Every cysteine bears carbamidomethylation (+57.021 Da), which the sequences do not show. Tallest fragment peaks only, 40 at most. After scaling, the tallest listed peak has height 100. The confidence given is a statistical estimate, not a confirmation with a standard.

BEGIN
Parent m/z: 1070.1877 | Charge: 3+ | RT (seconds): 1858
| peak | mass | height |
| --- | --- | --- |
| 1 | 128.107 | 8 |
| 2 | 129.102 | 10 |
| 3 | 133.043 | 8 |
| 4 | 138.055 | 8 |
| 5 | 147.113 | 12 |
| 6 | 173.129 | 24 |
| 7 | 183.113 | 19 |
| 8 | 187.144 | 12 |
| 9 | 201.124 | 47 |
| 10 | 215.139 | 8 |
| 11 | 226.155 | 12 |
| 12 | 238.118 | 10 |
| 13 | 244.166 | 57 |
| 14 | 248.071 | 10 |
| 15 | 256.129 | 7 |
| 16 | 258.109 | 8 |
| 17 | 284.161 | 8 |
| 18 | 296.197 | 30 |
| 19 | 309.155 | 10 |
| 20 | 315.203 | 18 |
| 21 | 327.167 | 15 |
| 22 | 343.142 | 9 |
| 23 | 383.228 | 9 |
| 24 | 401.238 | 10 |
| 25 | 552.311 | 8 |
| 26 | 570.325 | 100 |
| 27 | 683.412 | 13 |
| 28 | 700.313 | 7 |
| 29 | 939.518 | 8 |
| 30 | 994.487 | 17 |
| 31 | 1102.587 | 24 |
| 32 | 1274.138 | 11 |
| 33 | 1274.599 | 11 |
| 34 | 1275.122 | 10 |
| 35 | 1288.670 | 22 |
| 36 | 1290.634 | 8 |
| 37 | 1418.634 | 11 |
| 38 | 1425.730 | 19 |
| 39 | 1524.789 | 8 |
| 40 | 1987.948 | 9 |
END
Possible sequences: not identified

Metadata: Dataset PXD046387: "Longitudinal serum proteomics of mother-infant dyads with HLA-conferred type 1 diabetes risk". The sample was obtained from Homo sapiens. The sample: material: cord blood serum; clinical group: HLA-conferred type 1 diabetes risk; time: birth. Digestion of the proteins employed trypsin. Fragmentation by HCD; spectra measured on Q Exactive HF.